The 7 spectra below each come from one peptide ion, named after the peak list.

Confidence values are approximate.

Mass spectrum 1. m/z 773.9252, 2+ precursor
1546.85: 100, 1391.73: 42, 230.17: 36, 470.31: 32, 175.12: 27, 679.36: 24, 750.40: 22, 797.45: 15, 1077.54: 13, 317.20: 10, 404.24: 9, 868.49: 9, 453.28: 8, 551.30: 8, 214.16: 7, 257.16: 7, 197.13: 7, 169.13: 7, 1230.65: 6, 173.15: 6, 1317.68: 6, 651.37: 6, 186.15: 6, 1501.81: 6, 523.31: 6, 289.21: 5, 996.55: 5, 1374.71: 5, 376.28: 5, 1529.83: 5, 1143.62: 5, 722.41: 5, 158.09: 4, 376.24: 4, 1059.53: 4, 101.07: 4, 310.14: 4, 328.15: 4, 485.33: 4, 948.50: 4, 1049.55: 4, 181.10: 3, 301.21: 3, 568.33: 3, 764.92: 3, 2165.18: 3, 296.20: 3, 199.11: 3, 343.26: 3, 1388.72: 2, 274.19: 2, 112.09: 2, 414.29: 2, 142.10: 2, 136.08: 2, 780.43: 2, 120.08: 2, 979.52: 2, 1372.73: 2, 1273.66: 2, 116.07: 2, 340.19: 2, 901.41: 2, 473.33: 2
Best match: [TMT6plex]-SSFQAPTEPVVR, very strong
Ion assignments:
m/z 1546.85: p
m/z 230.17: whole tag
m/z 470.31: y(4)
m/z 175.12: y(1)
m/z 679.36: b(4)
m/z 750.40: b(5)
m/z 797.45: y(7)
m/z 1077.54: b(8)
m/z 317.20: b(1)
m/z 404.24: b(2)
m/z 868.49: y(8)
m/z 453.28: y(4)-NH3
m/z 551.30: b(3)
m/z 257.16: y(2)-NH3
m/z 197.13: int PV
m/z 169.13: int PV-CO
m/z 1230.65: y(11)
m/z 651.37: a(4)
m/z 523.31: a(3)
m/z 289.21: a(1)
m/z 996.55: y(9)
m/z 1143.62: y(10)
m/z 722.41: a(5)
m/z 158.09: y(1)-NH3
m/z 376.24: a(2)
m/z 1059.53: b(8)-H2O
m/z 101.07: immonium Q
m/z 310.14: int PTE-H2O
m/z 328.15: int PTE
m/z 948.50: b(7)
m/z 1049.55: a(8)
m/z 181.10: int PT-H2O
m/z 764.92: p-H2O++
m/z 296.20: int PVV
m/z 199.11: int PT
m/z 274.19: y(2)
m/z 112.09: immonium R-NH3
m/z 780.43: y(7)-NH3
m/z 120.08: immonium F
m/z 979.52: y(9)-NH3
m/z 1372.73: b(11)
m/z 1273.66: b(10)

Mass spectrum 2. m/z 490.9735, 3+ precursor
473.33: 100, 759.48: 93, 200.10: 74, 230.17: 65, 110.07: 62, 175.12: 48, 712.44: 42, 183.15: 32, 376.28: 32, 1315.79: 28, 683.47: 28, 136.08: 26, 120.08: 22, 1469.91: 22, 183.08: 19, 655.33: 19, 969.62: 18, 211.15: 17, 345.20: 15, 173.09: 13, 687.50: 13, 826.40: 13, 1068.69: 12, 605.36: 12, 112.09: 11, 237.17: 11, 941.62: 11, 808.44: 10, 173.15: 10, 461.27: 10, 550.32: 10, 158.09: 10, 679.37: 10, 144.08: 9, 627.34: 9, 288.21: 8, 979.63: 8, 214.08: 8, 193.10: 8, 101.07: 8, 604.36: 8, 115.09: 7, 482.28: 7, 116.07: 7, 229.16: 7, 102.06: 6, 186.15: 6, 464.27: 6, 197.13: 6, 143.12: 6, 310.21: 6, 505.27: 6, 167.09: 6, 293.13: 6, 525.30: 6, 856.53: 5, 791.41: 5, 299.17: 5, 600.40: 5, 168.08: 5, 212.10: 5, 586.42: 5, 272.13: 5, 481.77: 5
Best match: [TMT6plex]-K[TMT6plex]GDPIVVER, very strong
Ion assignments:
m/z 759.48: b(3)
m/z 230.17: whole tag
m/z 175.12: y(1)
m/z 712.44: y(6)
m/z 969.62: b(5)
m/z 1068.69: b(6)
m/z 112.09: immonium R-NH3
m/z 941.62: a(5)
m/z 158.09: y(1)-NH3
m/z 102.06: immonium E
m/z 310.21: int PIV
m/z 856.53: b(4)

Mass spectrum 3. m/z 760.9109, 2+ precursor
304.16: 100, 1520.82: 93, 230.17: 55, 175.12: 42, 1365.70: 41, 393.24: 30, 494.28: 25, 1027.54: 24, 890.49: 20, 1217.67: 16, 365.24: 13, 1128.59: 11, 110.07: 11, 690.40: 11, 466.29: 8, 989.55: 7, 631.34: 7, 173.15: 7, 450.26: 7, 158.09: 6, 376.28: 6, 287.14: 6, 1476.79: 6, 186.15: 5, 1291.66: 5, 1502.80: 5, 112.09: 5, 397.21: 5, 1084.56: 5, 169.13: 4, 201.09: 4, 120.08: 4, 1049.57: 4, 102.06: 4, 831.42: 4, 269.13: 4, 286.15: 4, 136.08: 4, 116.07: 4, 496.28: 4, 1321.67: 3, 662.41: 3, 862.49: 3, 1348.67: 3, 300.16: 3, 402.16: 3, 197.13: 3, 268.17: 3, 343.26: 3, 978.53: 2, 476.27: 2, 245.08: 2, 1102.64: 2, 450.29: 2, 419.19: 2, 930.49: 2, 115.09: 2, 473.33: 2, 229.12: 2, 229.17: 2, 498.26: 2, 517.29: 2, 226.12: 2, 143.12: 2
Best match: [TMT6plex]-YTPVAEVLDER, very strong
Ion assignments:
m/z 304.16: y(2)
m/z 1520.82: p
m/z 230.17: whole tag
m/z 175.12: y(1)
m/z 393.24: b(1)
m/z 494.28: b(2)
m/z 1027.54: y(9)
m/z 890.49: b(6)
m/z 1217.67: b(9)
m/z 365.24: a(1)
m/z 1128.59: y(10)
m/z 690.40: b(4)
m/z 466.29: a(2)
m/z 989.55: b(7)
m/z 631.34: y(5)
m/z 158.09: y(1)-NH3
m/z 287.14: y(2)-NH3
m/z 112.09: immonium R-NH3
m/z 397.21: int PVAE
m/z 169.13: int PV-CO
m/z 201.09: int AE
m/z 102.06: immonium E
m/z 831.42: y(7)
m/z 286.15: y(2)-H2O
m/z 136.08: immonium Y
m/z 496.28: int PVAEV
m/z 662.41: a(4)
m/z 862.49: a(6)
m/z 300.16: int VAE
m/z 402.16: y(3)-NH3
m/z 197.13: int PV
m/z 268.17: int PVA
m/z 476.27: b(2)-H2O
m/z 245.08: int DE
m/z 1102.64: b(8)
m/z 419.19: y(3)
m/z 930.49: y(8)
m/z 229.12: int EV

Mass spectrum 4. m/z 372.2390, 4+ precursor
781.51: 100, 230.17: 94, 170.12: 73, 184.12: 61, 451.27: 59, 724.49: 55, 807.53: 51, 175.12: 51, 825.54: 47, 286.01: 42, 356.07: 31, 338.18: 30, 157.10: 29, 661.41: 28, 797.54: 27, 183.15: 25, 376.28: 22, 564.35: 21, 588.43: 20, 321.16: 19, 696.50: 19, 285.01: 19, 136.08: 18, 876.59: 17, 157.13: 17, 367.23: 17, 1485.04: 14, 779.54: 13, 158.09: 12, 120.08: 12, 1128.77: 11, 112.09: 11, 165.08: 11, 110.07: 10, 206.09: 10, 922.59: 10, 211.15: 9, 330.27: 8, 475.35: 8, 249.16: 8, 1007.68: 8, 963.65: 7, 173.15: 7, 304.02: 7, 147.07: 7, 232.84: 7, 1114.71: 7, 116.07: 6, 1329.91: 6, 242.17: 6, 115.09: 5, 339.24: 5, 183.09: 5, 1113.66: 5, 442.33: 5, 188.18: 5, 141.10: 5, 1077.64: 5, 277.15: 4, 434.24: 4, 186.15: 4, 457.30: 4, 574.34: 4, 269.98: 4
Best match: [TMT6plex]-HK[TMT6plex]TPIIYR, very strong
Ion assignments:
m/z 230.17: whole tag
m/z 184.12: b(1)++
m/z 451.27: y(3)
m/z 724.49: b(2)
m/z 807.53: b(3)-H2O
m/z 175.12: y(1)
m/z 825.54: b(3)
m/z 338.18: y(2)
m/z 661.41: y(5)
m/z 797.54: a(3)
m/z 183.15: int PI-CO
m/z 564.35: y(4)
m/z 321.16: y(2)-NH3
m/z 696.50: a(2)
m/z 136.08: immonium Y
m/z 367.23: b(1)
m/z 158.09: y(1)-NH3
m/z 112.09: immonium R-NH3
m/z 110.07: immonium H
m/z 922.59: b(4)
m/z 211.15: int PI
m/z 242.17: b(2)+++
m/z 339.24: a(1)
m/z 434.24: y(3)-NH3

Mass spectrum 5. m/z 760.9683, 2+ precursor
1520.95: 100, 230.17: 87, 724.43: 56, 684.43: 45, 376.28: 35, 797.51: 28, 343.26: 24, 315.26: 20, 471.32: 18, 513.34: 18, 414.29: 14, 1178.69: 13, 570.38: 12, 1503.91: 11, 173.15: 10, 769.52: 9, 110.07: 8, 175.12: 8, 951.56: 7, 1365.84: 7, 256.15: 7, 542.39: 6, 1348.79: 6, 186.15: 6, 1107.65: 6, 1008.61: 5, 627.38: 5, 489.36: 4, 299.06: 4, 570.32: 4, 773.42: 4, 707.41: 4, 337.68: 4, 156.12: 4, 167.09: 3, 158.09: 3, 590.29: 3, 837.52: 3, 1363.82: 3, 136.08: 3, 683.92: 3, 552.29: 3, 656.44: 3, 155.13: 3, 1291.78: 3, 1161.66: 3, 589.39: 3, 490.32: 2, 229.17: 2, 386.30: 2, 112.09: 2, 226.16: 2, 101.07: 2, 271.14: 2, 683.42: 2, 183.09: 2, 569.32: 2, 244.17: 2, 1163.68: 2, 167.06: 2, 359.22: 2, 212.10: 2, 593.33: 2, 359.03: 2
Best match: [TMT6plex]-IAGVNIPNHK[TMT6plex], very strong
Ion assignments:
m/z 1520.95: p
m/z 230.17: whole tag
m/z 724.43: y(4)
m/z 684.43: b(5)
m/z 376.28: y(1)
m/z 797.51: b(6)
m/z 343.26: b(1)
m/z 315.26: a(1)
m/z 471.32: b(3)
m/z 513.34: y(2)
m/z 414.29: b(2)
m/z 1178.69: y(9)
m/z 570.38: b(4)
m/z 769.52: a(6)
m/z 110.07: immonium H
m/z 951.56: y(6)
m/z 542.39: a(4)
m/z 1107.65: y(8)
m/z 1008.61: b(8)
m/z 627.38: y(3)
m/z 707.41: y(4)-NH3
m/z 837.52: y(5)
m/z 656.44: a(5)
m/z 1161.66: y(9)-NH3
m/z 386.30: a(2)
m/z 271.14: int GVN
m/z 212.10: int PN

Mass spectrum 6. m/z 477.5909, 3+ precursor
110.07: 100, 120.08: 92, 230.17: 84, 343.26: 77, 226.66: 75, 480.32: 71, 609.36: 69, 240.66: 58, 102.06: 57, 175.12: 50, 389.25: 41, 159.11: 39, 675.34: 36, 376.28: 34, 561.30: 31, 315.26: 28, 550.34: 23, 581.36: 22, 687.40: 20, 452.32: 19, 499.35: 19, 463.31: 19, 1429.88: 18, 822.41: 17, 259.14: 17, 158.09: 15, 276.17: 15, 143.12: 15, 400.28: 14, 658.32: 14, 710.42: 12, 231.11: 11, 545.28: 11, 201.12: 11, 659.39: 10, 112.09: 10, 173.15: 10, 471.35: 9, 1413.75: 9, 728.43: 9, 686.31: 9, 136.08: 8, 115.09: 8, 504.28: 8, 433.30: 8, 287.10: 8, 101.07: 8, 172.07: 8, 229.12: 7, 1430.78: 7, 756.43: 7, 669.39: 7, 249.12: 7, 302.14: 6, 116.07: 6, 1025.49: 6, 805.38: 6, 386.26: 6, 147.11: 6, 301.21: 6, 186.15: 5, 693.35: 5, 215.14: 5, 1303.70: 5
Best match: [TMT6plex]-LHEFNGDITR, very strong
Ion assignments:
m/z 110.07: immonium H
m/z 120.08: immonium F
m/z 230.17: whole tag
m/z 343.26: b(1)
m/z 480.32: b(2)
m/z 609.36: b(3)
m/z 240.66: b(2)++
m/z 102.06: immonium E
m/z 175.12: y(1)
m/z 389.25: y(3)
m/z 675.34: y(6)
m/z 561.30: y(5)
m/z 315.26: a(1)
m/z 581.36: a(3)
m/z 452.32: a(2)
m/z 822.41: y(7)
m/z 259.14: y(2)-NH3
m/z 158.09: y(1)-NH3
m/z 276.17: y(2)
m/z 658.32: y(6)-NH3
m/z 201.12: int DI-CO
m/z 112.09: immonium R-NH3
m/z 728.43: a(4)
m/z 504.28: y(4)
m/z 287.10: int NGD
m/z 172.07: int NG
m/z 229.12: int DI
m/z 756.43: b(4)
m/z 1025.49: b(7)-NH3
m/z 805.38: y(7)-NH3
m/z 215.14: int IT

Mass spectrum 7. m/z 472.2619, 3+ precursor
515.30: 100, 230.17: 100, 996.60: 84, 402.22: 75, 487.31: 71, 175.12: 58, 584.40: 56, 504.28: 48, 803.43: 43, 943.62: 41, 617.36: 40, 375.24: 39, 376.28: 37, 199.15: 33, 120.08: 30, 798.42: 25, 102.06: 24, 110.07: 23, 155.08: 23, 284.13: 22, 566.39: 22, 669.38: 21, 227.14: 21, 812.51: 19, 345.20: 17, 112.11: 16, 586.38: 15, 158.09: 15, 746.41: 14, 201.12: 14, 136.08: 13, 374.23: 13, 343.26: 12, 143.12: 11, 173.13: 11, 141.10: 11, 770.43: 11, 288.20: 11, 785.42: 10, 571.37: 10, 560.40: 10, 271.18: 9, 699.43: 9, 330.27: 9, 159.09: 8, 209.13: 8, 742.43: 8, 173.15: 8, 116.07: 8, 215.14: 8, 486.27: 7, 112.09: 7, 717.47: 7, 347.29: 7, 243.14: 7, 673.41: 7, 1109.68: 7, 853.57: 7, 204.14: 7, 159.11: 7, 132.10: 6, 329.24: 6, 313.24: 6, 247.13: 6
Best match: [TMT6plex]-DGLPGELESIR, very strong
Ion assignments:
m/z 515.30: b(3)
m/z 230.17: whole tag
m/z 402.22: b(2)
m/z 487.31: a(3)
m/z 175.12: y(1)
m/z 504.28: y(4)
m/z 803.43: y(7)
m/z 617.36: y(5)
m/z 375.24: y(3)
m/z 798.42: b(6)
m/z 102.06: immonium E
m/z 155.08: int PG
m/z 284.13: int PGE
m/z 669.38: b(5)
m/z 345.20: b(1)
m/z 158.09: y(1)-NH3
m/z 746.41: y(6)
m/z 201.12: int SI
m/z 374.23: a(2)
m/z 173.13: int SI-CO
m/z 770.43: a(6)
m/z 288.20: y(2)
m/z 785.42: y(7)-H2O
m/z 271.18: y(2)-NH3
m/z 215.14: int EL-CO
m/z 486.27: y(4)-H2O
m/z 112.09: immonium R-NH3
m/z 243.14: int EL

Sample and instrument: The sample was obtained from Cupriavidus necator H16. enzyme=trypsin. Data were collected on Q Exactive. Charge deconvolution was applied to those fragments whose charge was readable.